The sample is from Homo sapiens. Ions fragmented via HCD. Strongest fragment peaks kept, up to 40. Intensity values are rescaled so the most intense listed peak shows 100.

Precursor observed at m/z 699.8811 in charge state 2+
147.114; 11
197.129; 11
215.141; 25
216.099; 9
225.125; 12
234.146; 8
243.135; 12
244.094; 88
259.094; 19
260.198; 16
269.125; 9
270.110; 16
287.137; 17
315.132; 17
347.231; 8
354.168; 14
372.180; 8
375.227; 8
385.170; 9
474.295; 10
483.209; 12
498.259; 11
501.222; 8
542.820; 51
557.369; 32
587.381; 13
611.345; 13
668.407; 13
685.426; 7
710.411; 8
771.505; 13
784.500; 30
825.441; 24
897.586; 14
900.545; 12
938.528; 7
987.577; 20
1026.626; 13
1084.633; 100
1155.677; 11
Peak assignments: 147.114 (y1); 260.198 (y2); 375.227 (y3); 474.295 (y4); 587.381 (y5); 771.505 (y7); 900.545 (y8); 987.577 (y9); 1084.633 (y10); 542.820 (y10²⁺); 1155.677 (y11); 244.094 (b3); 315.132 (b4); 216.099 (a3); 287.137 (a4); 498.259 (internal-PSEAL); 611.345 (internal-PSEALL)
Suggested sequence: GDAAPSEALLVDIK
Match confidence: 0.99
Competing matches: none found
Chemical formula: C61H103N15O22; Monoisotopic mass: 1397.7402 Da; Intensity explained: 57%; Protein match: G2 and S phase-expressed protein 1 (GTSE1, Q9NYZ3); Residues: 636-649; Protein's organism: Homo sapiens; Precursor neutral mass: 1397.748 Da